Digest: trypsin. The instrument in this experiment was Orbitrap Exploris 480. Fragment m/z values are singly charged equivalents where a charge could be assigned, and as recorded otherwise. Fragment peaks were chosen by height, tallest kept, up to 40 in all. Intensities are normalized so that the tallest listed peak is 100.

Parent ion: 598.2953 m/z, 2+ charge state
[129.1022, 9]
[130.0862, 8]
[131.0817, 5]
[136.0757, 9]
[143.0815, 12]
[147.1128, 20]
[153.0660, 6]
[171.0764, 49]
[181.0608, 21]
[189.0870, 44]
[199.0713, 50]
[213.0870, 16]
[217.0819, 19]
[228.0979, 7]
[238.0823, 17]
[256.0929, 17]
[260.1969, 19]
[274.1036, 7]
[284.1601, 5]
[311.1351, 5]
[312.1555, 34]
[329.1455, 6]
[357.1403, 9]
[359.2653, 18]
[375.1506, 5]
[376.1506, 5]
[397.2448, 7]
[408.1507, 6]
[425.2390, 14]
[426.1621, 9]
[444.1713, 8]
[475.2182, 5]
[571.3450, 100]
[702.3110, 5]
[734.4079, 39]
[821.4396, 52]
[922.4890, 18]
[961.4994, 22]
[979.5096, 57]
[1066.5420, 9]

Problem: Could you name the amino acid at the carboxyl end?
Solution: That is lysine (K).

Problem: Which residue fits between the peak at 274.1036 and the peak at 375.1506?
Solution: Gap: 101.0470 | Match: threonine (T) | Residue mass: 101.0477

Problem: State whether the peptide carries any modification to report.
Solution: Yes, specifically acetylation on the N-terminus.

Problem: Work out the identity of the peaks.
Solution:
147.11: y1 +K
260.20: y2 +L
359.27: y3 +V
571.35: y5 +PD
734.41: y6 +Y
821.44: y7 +S
922.49: y8 +T
979.51: y9 +G
1066.54: y10 +S
217.08: b2 +(ac)-SS
274.10: b3 +G
375.15: b4 +T
129.10: y1-H2O
130.09: y1-NH3
961.50: y9-H2O
199.07: b2-H2O
256.09: b3-H2O
357.14: b4-H2O
444.17: b5-H2O
189.09: a2
213.09: internal PD
312.16: internal PDV
376.15: internal YPD
425.24: internal PDVL
475.22: internal YPDV
136.08: immonium Y

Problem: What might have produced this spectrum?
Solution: (ac)-SSGTSYPDVLK (probable, 85%)